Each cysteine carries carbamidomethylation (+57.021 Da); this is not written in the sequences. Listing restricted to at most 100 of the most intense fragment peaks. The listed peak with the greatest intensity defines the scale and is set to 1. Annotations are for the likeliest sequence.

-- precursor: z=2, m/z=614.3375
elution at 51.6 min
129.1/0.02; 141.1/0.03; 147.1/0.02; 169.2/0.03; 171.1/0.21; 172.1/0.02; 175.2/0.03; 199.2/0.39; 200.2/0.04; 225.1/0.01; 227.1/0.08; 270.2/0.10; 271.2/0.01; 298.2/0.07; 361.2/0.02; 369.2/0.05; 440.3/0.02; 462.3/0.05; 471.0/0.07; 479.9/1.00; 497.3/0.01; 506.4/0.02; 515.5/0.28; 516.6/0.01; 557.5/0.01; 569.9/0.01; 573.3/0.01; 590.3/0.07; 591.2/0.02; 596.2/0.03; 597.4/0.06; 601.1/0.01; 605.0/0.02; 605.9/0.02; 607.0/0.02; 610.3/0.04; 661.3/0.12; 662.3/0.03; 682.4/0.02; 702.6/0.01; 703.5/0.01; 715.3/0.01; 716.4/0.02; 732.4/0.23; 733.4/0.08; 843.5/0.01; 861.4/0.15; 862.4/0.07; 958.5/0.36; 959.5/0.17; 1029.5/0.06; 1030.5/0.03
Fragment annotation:
a2: 171.1
y1: 175.2
b2: 199.2
b3: 270.2
y3: 361.2
y4: 462.3
y9^2+: 479.9
y10^2+: 515.5
y5: 590.3
y5 isotope: 591.2
a7: 610.3
y6: 661.3
y6 isotope: 662.3
y7: 732.4
y7 isotope: 733.4
y8: 861.4
y8 isotope: 862.4
y9: 958.5
y9 isotope: 959.5
y10: 1029.5
y10 isotope: 1030.5
Matches:
1) VVAPEAAQTSVR, probability 99%
Modified residues: none
Calculated monoisotopic mass: 1226.6619 Da
Cleavages seen: 9 of 11
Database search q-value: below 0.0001
Order not shown by the fragments: S10-V11

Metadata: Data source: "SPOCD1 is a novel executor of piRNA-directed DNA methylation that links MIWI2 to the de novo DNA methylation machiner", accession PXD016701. Source species: Mus musculus. The study asks how the piRNA-guided protein MIWI2 directs de novo DNA methylation of young transposable elements in male foetal germ cells. Anti-HA affinity purifications from foetal testes of mice carrying HA-tagged SPOCD1 were compared with the same purification from wild-type testes to find SPOCD1-associated proteins, with lysates treated with benzonase. Sample details: material: foetal testis; time: embryonic day 16.5; genotype: wild type; treatment: benzonase; extract: anti-HA immunoprecipitation. The digesting enzyme was trypsin. Spectra were acquired by HCD fragmentation; the instrument was Orbitrap Fusion Lumos. Low-resolution MS/MS; allow 0.5 m/z on fragment masses.